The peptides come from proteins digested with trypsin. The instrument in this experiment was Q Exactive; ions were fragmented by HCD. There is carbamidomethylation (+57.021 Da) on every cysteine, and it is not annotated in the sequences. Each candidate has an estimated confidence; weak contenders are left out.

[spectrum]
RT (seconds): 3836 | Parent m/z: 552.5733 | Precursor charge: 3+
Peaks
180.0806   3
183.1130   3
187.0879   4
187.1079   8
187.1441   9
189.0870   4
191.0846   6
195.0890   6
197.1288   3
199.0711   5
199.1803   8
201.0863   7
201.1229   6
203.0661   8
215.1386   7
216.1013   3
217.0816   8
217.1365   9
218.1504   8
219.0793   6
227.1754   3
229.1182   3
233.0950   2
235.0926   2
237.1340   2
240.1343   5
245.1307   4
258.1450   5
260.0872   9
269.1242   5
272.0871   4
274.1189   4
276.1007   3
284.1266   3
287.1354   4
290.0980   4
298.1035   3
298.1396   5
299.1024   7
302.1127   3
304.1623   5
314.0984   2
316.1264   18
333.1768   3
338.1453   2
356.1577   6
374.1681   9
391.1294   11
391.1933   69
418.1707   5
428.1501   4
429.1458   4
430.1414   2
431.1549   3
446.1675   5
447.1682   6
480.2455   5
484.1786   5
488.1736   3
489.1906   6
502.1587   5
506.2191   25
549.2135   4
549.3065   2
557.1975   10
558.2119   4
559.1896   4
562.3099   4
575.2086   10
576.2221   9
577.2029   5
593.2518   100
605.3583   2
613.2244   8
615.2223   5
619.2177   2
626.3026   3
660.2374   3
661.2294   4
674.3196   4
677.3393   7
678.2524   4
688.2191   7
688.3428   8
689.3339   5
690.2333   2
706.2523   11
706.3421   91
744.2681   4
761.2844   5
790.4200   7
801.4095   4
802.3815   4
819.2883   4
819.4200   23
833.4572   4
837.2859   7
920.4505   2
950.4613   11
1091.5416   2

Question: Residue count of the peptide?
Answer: 14 amino acid residues.

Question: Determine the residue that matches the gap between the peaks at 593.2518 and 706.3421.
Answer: A difference of 113.0903 is observed; it matches leucine or isoleucine (L/I), residue mass 113.0841.

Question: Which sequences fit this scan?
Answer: MSGDWEMILSDSER (0.99)

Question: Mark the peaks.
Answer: 183.1130 int. LS-H2O; 189.0870 int. SE-CO; 191.0846 a2; 199.0711 int. SE-H2O; 199.1803 int. IL-CO; 201.1229 int. LS; 203.0661 int. SD; 217.0816 int. SE; 217.1365 int. MI-CO; 219.0793 b2; 227.1754 int. IL; 245.1307 int. MI; 260.0872 int. SGD; 272.0871 int. SDS-H2O; 274.1189 int. DW-CO; 276.1007 b3; 287.1354 y2-NH3; 290.0980 int. SDS; 302.1127 int. DW; 304.1623 y2; 316.1264 int. WE; 374.1681 y3-NH3; 391.1294 b4; 391.1933 y3; 431.1549 int. DWE; 446.1675 int. SGDW; 447.1682 int. WEM; 488.1736 int. GDWE; 489.1906 y4-NH3; 506.2191 y4; 549.2135 a5; 559.1896 b5-H2O; 576.2221 y5-NH3; 577.2029 b5; 593.2518 y5; 678.2524 a6; 706.2523 b6; 706.3421 y6; 801.4095 y7-H2O; 819.2883 b7-H2O; 819.4200 y7; 837.2859 b7; 950.4613 y8